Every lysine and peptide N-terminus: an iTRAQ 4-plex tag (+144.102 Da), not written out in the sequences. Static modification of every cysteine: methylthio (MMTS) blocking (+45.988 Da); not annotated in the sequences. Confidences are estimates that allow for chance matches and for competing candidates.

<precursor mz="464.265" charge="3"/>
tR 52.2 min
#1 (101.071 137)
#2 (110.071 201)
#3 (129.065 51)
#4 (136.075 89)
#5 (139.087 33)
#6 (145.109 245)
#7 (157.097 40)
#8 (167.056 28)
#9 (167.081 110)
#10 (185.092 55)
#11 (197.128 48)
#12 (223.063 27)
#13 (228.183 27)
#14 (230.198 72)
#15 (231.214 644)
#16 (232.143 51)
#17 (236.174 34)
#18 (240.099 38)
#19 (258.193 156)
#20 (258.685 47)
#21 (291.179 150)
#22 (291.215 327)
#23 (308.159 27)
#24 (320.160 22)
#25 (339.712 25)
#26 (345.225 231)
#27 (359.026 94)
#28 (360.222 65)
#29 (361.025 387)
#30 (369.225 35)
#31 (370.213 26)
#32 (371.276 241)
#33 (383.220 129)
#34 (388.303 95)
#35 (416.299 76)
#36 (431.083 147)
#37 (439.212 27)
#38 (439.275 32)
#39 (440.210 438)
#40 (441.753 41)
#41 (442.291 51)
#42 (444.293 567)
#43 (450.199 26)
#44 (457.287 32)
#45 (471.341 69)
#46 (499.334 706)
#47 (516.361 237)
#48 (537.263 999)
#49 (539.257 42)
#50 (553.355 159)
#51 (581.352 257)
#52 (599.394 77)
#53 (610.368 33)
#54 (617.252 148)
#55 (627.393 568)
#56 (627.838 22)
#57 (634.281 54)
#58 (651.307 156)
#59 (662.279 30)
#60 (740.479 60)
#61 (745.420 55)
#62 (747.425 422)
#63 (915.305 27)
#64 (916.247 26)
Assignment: ILQQLNPCK - 99%
Modifications: only the fixed ones
Molecular formula: C55[13C]6H107N15[15N]2O15S2
Matched intensity: 45%
Backbone bonds with an ion: 8 of 8
Neutral mass: 1389.773 Da
Order not fixed by the main ion series: none
Marked peaks: 291.215 (y1), 440.210 (y2), 537.263 (y3), 651.307 (y4), 258.193 (b1), 371.276 (b2), 499.334 (b3), 627.393 (b4), 740.479 (b5), 634.281 (y4-NH3), 610.368 (b4-NH3), 230.198 (a1), 471.341 (a3), 599.394 (a4), 101.071 (imm(Q)), 145.109 (cleaved tag)

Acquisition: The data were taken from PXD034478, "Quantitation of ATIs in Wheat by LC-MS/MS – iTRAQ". The study covers Triticum aestivum and Triticum turgidum subsp. durum. Amylase/trypsin inhibitors (ATIs) were silenced in common wheat (Bobwhite, by RNAi) and durum wheat (Svevo, by CRISPR-Cas9 editing), and controls and silenced lines were compared by several LC-MS/MS quantitation approaches. In this iTRAQ dataset each durum or common wheat repetition combined the control cultivar (two channels) and one silenced line (two channels) in a 4-plex, fractionated into 12 high-pH fractions. Conditions of this sample: material: wholemeal flour (grain); extract: total extractable protein (50% 1-propanol, Tris-HCl, DTT), tryptic peptides; itraq mix: control cultivar (114, 116) and ATI-silenced line (115, 117). Proteolytic enzyme: trypsin. The mass spectrometer was Q Exactive HF.